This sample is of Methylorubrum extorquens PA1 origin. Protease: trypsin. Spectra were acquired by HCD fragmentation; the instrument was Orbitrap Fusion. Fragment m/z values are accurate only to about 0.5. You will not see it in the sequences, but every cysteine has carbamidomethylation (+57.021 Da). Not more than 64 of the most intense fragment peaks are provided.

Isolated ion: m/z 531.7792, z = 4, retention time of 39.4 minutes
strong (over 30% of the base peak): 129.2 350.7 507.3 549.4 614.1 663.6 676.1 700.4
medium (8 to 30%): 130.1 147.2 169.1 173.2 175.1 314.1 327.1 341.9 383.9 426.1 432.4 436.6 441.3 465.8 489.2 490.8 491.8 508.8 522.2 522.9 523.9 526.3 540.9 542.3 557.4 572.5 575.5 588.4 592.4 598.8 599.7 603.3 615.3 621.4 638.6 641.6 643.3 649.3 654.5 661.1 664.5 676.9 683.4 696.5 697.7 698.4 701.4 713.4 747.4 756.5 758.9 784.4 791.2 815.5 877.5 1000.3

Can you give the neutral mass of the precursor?
Taking the proton mass 1.00728 off the m/z and then multiplying by 4 gives 2123.088 Da.

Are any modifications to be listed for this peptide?
None.

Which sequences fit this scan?
VPSDRLNTPTDLDPNDVKK
Estimated confidence: near certain

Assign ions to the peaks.
147.2 = y1, 489.2 = y4, 603.3 = y5, 700.4 = y6, 350.7 = y6^2+, 815.5 = y7, 522.2 = y9^2+, 621.4 = y11^2+, 676.1 = y18^3+, 490.8 = b9^2+, 598.8 = b11^2+, 129.2 = y1-H2O, 683.4 = y6-NH3, 169.1 = a2, 701.4 = y6 M+1

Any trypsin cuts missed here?
The count is 2, after R5 and K18.

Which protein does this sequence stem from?
DNA starvation/stationary phase protection protein (KEC54_27210, A0A1P8QMF8), residues 8 to 26 (other genes whose proteins hold it: 1).